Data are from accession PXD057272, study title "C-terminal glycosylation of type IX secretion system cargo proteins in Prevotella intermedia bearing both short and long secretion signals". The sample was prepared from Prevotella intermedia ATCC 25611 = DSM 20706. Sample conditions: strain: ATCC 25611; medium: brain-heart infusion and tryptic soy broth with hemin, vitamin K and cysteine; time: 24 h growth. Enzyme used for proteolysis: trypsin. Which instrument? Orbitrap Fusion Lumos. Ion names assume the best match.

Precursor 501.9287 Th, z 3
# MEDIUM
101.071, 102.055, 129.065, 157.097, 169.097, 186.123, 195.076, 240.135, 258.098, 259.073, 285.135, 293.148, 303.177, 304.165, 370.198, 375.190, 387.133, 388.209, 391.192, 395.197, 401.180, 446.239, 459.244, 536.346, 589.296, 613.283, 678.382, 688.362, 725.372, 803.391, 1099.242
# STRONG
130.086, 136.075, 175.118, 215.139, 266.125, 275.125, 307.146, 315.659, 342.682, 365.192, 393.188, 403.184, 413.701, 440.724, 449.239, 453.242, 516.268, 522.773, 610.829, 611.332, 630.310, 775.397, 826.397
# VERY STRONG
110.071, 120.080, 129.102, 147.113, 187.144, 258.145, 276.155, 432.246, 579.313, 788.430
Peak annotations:
- y1 +K, 147.113
- y2 +E, 276.155
- y4 +GV, 432.246
- y5 +F, 579.313
- y6 +V, 678.382
- y7 +N[Ammonia-loss], 775.397
- y12(2+), 688.362
- y12(3+), 459.244
- b2 +GA, 129.065
- b3 +H, 266.125
- b4 +H, 403.184
- b5 +L, 516.268
- b6 +N, 630.310
- b6(2+), 315.659
- b7(2+) +V, 365.192
- b8 +N[Ammonia-loss], 826.397
- b8(2+), 413.701
- y1-H2O, 129.102
- y1-NH3, 130.086
- y2-H2O, 258.145
- y11-H2O(2+), 610.829
- b6-NH3, 613.283
- b6-NH3(2+), 307.146
- a2, 101.071
- a4, 375.190
- int(GV), 157.097
- int(HH), 275.125
- int(VFG), 304.165
- int(HHL), 388.209
- int(N[Ammonia-loss]VFG), 401.180
- Imm-E, 102.055
- Imm-H, 110.071
- Imm-F, 120.080
- y11-H2O(2+) M+1, 611.332
Putative peptide: GAHHLNVN[Ammonia-loss]VFGVEK - 0.90
PTMs: ammonia loss on N8
Formula: C68H102N20O19
Theoretical neutral mass: 1502.7630 Da
Matched intensity: 65%
Bond coverage: 11 of 13
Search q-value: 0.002
Stretches of unproven order: G1-A2, G11-V12